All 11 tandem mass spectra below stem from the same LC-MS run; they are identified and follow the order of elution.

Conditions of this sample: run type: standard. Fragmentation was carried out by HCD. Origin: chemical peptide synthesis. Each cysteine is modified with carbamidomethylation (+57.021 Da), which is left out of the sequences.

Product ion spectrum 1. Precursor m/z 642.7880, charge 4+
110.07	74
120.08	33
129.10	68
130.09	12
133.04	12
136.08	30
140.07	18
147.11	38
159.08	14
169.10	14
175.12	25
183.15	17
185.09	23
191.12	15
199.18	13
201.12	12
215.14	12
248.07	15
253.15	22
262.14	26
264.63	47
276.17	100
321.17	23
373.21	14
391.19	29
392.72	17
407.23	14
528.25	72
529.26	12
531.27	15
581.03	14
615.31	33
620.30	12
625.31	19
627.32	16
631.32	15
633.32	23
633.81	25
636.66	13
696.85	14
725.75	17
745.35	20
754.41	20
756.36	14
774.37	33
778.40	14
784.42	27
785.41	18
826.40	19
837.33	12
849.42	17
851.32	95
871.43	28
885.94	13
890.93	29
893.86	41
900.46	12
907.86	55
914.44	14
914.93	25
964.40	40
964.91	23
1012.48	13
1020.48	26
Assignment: SCSGHCVEGCRCPPGLLLHDTR (confidence 99%)
What each peak is: 276.17 y2, 851.32 b15 2+, 110.07 imm. H, 528.25 y4, 907.86 b16 2+, 264.63 y4 2+, 964.40 b17 2+, 774.37 y20 3+, 391.19 y3, 890.93 y15 2+, 1020.48 y17 2+, 175.12 y1, 321.17 y5 2+, 745.35 y19 3+, 754.41 y6, 826.40 y14 2+, 725.75 b12 2+, 627.32 y16 3+, 631.32 y11-NH3 2+, 248.07 b2, 581.03 y20 4+, 133.04 imm. C(cam)

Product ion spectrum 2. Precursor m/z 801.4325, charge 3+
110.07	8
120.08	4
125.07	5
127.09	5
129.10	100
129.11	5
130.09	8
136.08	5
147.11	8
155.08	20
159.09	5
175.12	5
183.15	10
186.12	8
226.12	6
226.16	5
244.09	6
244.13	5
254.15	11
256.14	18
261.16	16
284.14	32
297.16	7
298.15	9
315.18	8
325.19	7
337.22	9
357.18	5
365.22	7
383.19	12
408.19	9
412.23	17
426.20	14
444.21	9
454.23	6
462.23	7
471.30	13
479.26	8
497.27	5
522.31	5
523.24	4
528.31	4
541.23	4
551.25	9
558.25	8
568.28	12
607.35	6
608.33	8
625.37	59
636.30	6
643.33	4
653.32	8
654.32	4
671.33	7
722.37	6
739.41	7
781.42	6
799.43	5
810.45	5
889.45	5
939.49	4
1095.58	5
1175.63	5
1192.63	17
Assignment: EGKENLKPWKPGVEANPGPLNK (confidence 99%)
What each peak is: 129.10 y1-H2O, 625.37 y6, 284.14 int PW, 155.08 int PG, 256.14 y5-NH3 2+, 1192.63 y12, 412.23 int KPW, 261.16 y2, 426.20 b4-H2O, 471.30 y4, 383.19 int PGVE, 254.15 int PGV, 444.21 b4, 653.32 b6-H2O, 147.11 y1, 186.12 int GK, 130.09 y1-NH3, 558.25 b5, 479.26 int PGPLN, 608.33 y6-NH3, 325.19 int PLN, 671.33 b6, 297.16 b3-H2O, 365.22 int PGPL, 739.41 y7, 454.23 int PGVEA, 781.42 b7-H2O, 244.09 int EN, 722.37 y7-NH3, 1175.63 y12-NH3, 799.43 b7, 244.13 y2-NH3, 357.18 int ENL, 810.45 y8, 226.16 int KP, 159.09 imm. W, 889.45 b16 2+, 1095.58 y11, 127.09 int PG-CO, 541.23 b5-NH3, 939.49 y9, 528.31 y5, 654.32 b6-NH3

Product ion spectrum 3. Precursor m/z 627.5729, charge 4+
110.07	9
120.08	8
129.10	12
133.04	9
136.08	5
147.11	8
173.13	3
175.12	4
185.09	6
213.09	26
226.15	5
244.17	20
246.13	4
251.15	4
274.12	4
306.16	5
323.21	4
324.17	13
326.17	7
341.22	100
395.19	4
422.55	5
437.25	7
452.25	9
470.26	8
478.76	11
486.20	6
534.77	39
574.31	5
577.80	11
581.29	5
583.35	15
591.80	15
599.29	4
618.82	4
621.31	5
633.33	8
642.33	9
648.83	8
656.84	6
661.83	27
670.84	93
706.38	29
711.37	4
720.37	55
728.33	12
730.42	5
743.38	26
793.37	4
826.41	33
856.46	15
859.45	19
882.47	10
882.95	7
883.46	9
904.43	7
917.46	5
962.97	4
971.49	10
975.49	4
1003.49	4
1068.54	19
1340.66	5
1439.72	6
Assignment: VSHLHREPPETGVPDLCLEPPK (confidence 99%)
What each peak is: 341.22 y3, 670.84 b12 2+, 720.37 b13 2+, 534.77 y9 2+, 826.41 b15 2+, 661.83 b12-H2O 2+, 213.09 int PD, 743.38 y6, 244.17 y2, 859.45 b7, 1068.54 y9, 591.80 b10 2+, 856.46 y7, 583.35 y5, 324.17 b3, 129.10 y1-H2O, 728.33 int PDLCLE, 478.76 b8 2+, 971.49 y8, 642.33 b11 2+, 133.04 imm. C(cam), 110.07 imm. H, 883.46 b16 2+ 13C, 452.25 y4-H2O, 470.26 y4, 633.33 b11-H2O 2+, 147.11 y1, 326.17 int PDL, 882.95 b16 2+, 437.25 b4, 185.09 int PD-CO, 486.20 int PDLC, 1340.66 b12, 730.42 b6, 574.31 b5, 226.15 y2-H2O, 581.29 int PPETGV, 306.16 b3-H2O, 323.21 y3-H2O, 711.37 b13-H2O 2+, 274.12 int LC, 246.13 int LC-CO, 962.97 b17 2+, 251.15 int HL

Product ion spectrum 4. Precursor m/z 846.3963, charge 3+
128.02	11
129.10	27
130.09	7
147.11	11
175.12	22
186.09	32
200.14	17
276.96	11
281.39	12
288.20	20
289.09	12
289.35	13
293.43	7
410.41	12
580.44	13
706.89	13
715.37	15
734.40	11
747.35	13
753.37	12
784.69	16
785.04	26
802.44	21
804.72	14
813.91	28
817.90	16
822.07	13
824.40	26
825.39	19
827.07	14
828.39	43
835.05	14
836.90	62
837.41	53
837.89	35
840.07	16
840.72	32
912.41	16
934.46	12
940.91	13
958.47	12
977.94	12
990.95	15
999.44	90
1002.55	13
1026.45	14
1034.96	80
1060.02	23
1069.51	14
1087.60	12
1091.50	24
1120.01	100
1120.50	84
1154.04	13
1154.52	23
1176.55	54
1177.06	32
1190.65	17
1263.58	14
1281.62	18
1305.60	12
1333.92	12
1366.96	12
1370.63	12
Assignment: GQLGLASSCFEQHSCFSPRVNR (confidence 90%)
What each peak is: 1120.01 y19 2+, 999.44 y16 2+, 1034.96 y17 2+, 1176.55 y20 2+, 186.09 b2, 840.72 precursor-NH3 3+, 1091.50 y18 2+, 175.12 y1, 1026.45 y17-NH3 2+, 1370.63 y11-NH3

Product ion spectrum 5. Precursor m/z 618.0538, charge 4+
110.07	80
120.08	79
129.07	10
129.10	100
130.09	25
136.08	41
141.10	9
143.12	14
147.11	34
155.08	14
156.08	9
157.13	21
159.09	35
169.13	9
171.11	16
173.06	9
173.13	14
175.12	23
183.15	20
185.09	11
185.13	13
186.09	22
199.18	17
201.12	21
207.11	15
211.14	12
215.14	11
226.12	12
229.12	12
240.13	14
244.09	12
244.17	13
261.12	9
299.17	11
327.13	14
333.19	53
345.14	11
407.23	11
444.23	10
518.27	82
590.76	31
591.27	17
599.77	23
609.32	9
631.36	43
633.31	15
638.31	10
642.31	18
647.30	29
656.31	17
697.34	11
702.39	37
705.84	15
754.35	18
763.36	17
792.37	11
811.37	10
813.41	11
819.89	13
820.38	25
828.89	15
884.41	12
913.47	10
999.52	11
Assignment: ENTMHSLDRNIVDGGQALGQWK (confidence 99%)
What each peak is: 129.10 y1-H2O, 518.27 y4, 110.07 imm. H, 333.19 y2, 631.36 y5, 702.39 y6, 159.09 imm. W, 147.11 y1, 590.76 b10-H2O 2+, 647.30 b11-H2O 2+, 820.38 b15 2+, 130.09 y1-NH3, 599.77 b10 2+, 186.09 int GQ, 201.12 int SL, 157.13 int AL-CO, 754.35 b13-H2O 2+, 763.36 b13 2+, 656.31 b11 2+, 171.11 int LG, 705.84 b12 2+, 143.12 int LG-CO, 327.13 b3-H2O, 173.13 int SL-CO, 185.13 int AL, 244.09 b2, 884.41 b16 2+, 229.12 int LD, 345.14 b3, 299.17 int LGQ, 697.34 b12-NH3 2+, 444.23 y3-NH3, 811.37 b15-H2O 2+, 173.06 int DG

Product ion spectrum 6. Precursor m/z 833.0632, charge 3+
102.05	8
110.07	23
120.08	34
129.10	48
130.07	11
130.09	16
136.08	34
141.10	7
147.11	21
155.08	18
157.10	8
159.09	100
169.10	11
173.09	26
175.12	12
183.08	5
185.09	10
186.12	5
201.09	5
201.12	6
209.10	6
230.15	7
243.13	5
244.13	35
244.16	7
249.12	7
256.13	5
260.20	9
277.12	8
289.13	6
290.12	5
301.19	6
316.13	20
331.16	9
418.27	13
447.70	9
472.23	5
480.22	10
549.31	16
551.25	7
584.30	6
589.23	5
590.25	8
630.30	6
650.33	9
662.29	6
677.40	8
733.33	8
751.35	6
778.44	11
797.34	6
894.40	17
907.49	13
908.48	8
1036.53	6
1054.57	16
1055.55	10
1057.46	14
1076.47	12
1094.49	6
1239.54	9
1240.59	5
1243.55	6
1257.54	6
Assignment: EAPSGTHAVEDYWFETKMSALK (confidence 99%)
What each peak is: 159.09 imm. W, 129.10 y1-H2O, 136.08 imm. Y, 120.08 imm. F, 173.09 a2, 110.07 imm. H, 147.11 y1, 130.09 y1-NH3, 1054.57 y9, 549.31 y5, 418.27 y4, 907.49 y8, 1076.47 b11-H2O, 169.10 int AP, 778.44 y7, 185.09 int PS, 480.22 int PSGTH, 260.20 y2, 1239.54 b12-H2O, 733.33 b8-H2O, 102.05 a1, 277.12 int FE, 677.40 y6, 157.10 int PS-CO, 551.25 int PSGTHA, 141.10 int AP-CO, 230.15 int TK, 249.12 int FE-CO, 662.29 b7-H2O, 201.12 y4-NH3 2+, 1036.53 y9-H2O, 1257.54 b12, 751.35 b8, 1094.49 b11, 209.10 int HA, 256.13 int APS, 290.12 int MSA, 183.08 b2-H2O, 201.09 b2

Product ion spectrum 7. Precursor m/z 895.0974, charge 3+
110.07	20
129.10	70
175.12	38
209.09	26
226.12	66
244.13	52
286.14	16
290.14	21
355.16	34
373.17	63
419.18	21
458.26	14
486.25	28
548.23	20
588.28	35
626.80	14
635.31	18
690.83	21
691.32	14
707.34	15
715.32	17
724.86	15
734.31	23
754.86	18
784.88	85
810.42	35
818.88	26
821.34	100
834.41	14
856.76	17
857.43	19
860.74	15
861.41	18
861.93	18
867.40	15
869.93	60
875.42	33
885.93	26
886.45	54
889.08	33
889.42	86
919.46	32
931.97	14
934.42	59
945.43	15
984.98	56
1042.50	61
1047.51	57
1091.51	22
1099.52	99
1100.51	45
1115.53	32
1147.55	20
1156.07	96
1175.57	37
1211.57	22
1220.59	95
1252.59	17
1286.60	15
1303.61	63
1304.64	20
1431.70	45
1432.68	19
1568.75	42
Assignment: DKELNDMVAVHQQQLLSWEEDR (confidence 99%)
What each peak is: 821.34 y6, 1099.52 y18 2+, 1156.07 y19 2+, 1220.59 y20 2+, 889.42 precursor-NH3 3+, 784.88 y12 2+, 226.12 b2-H2O, 1303.61 y10, 373.17 b3, 1042.50 y17 2+, 869.93 y14 2+, 934.42 y7, 1047.51 y8, 984.98 y16 2+, 244.13 b2, 1431.70 y11, 1568.75 y12, 175.12 y1, 1175.57 y9, 588.28 y9 2+, 355.16 b3-H2O, 875.42 b15 2+, 889.08 precursor-H2O 3+, 919.46 y15 2+, 1115.53 b10, 486.25 b4, 818.88 b14 2+, 734.31 y5, 1211.57 y20-H2O 2+, 419.18 y3, 290.14 y2, 690.83 b12 2+, 1147.55 y19-NH3 2+, 110.07 imm. H, 548.23 y4, 861.41 y14-NH3 2+, 754.86 b13 2+, 1252.59 b11, 715.32 b6, 856.76 y21 3+, 707.34 y11-H2O 2+, 1286.60 y10-NH3, 945.43 b8, 931.97 b16 2+, 834.41 y13 2+, 626.80 b11 2+, 458.26 a4

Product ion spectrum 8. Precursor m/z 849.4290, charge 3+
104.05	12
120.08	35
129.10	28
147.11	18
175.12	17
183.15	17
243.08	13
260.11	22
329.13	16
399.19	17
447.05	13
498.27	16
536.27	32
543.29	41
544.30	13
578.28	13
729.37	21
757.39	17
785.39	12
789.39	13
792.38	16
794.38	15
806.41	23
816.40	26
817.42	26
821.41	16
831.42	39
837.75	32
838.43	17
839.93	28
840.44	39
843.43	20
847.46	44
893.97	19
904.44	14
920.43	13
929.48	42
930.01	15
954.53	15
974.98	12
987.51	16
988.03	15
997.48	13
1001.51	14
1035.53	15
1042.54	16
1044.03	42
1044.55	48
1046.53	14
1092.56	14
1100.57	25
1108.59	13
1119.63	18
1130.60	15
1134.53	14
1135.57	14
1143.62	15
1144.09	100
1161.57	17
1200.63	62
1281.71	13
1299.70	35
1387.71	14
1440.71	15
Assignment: MQSINDAFEGLRSHIPTLPYEK (confidence 90%)
What each peak is: 1144.09 y20 2+, 847.46 y7, 1044.03 y18 2+, 120.08 imm. F, 536.27 y4, 129.10 y1-H2O, 1100.57 y19 2+, 260.11 b2, 843.43 precursor-H2O 3+, 893.97 y15 2+, 147.11 y1, 329.13 b3-H2O, 1035.53 y18-NH3 2+, 1135.57 y20-NH3 2+, 243.08 b2-NH3, 997.48 b18-NH3 2+, 104.05 imm. M

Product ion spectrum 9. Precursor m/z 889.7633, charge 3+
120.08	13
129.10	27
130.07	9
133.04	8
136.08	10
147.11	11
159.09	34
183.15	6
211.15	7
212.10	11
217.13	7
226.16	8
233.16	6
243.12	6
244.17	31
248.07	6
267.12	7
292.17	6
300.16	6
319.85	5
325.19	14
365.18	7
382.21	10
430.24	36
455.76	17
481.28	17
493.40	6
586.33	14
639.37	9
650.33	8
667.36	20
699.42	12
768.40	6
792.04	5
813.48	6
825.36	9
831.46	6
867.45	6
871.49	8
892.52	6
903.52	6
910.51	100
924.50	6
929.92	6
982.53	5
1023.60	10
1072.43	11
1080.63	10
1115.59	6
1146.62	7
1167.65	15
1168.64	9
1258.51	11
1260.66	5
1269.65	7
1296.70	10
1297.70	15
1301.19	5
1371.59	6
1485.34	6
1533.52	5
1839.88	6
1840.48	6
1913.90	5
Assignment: MYKECLSCWLESGIPNLGVWPK (confidence 99%)
What each peak is: 910.51 y8, 430.24 y3, 159.09 imm. W, 244.17 y2, 129.10 y1-H2O, 667.36 int PNLGVW, 481.28 int PNLGV, 455.76 y8 2+, 1167.65 y11, 1297.70 y12 13C, 586.33 y5, 325.19 int IPN, 699.42 y6, 1072.43 b8, 147.11 y1, 212.10 b3 2+, 1258.51 b9, 382.21 int GIPN, 136.08 imm. Y, 1023.60 y9, 1080.63 y10, 1296.70 y12, 825.36 b6, 133.04 imm. C(cam), 226.16 y2-H2O, 267.12 a2, 211.15 int IP, 248.07 int SC, 183.15 int IP-CO, 1371.59 b10, 292.17 int YK

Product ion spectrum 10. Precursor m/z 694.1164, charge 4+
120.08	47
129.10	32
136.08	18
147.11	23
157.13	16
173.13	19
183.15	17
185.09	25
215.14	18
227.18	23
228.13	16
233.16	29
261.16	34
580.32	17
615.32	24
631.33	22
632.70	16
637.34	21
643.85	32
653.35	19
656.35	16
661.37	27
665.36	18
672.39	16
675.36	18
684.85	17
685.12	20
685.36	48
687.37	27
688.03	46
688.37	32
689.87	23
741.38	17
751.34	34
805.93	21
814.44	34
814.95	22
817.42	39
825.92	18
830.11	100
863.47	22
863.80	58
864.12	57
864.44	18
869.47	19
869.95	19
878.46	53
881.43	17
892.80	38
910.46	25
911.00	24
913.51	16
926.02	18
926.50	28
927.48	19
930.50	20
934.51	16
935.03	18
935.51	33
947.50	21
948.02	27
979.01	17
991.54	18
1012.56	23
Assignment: PSTPFFDLLQHRYLQLWVQEQK (confidence 99%)
What each peak is: 830.11 y19 3+, 863.80 y20 3+, 878.46 y13 2+, 120.08 imm. F, 817.42 y6, 892.80 y21 3+, 814.44 y12 2+, 129.10 y1-H2O, 926.50 y14-NH3 2+, 661.37 y15 3+, 185.09 b2, 615.32 b15 3+, 147.11 y1, 227.18 int LL, 689.87 precursor-NH3 4+, 631.33 y5, 805.93 y12-NH3 2+, 930.50 y7, 869.95 y13-NH3 2+, 869.47 y13-H2O 2+, 136.08 imm. Y, 991.54 y15 2+, 926.02 y14-H2O 2+, 979.01 b16 2+, 228.13 int VQ

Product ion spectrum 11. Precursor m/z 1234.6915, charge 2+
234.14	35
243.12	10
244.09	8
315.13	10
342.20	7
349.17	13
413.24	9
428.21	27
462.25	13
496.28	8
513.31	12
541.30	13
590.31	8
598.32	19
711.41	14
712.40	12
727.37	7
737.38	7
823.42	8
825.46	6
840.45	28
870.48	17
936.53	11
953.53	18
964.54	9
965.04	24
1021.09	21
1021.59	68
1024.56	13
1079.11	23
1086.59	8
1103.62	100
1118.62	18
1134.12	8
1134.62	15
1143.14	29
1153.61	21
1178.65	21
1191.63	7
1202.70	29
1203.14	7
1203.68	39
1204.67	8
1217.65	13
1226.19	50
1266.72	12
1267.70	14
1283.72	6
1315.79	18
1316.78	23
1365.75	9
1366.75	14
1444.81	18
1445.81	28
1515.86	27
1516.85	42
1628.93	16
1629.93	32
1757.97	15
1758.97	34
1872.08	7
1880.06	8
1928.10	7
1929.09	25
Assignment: IAQDLGLELAELVPRLFQLDSK (confidence 99%)
What each peak is: 1103.62 y9, 1226.19 precursor-NH3 2+, 1516.85 y13 13C, 234.14 y2, 1629.93 y14 13C, 1202.70 y10, 1445.81 b14-NH3, 840.45 b8, 428.21 b4, 1515.86 y13, 1316.78 y11 13C, 1153.61 b11, 1021.09 y18 2+, 598.32 b6, 1315.79 y11, 953.53 b9, 1444.81 y12, 870.48 y15-H2O 2+, 1628.93 y14, 1134.62 y20-NH3 2+ 13C, 1757.97 y15, 1366.75 b13 13C, 711.41 b7, 1024.56 b10, 541.30 b5, 349.17 y3, 462.25 y4, 315.13 int AQD, 413.24 int LGLE, 1365.75 b13, 964.54 y17 2+, 244.09 int QD, 1086.59 y9-NH3, 1134.12 y20-NH3 2+, 590.31 y5, 823.42 b8-NH3, 1928.10 y17, 342.20 int ELV, 737.38 y6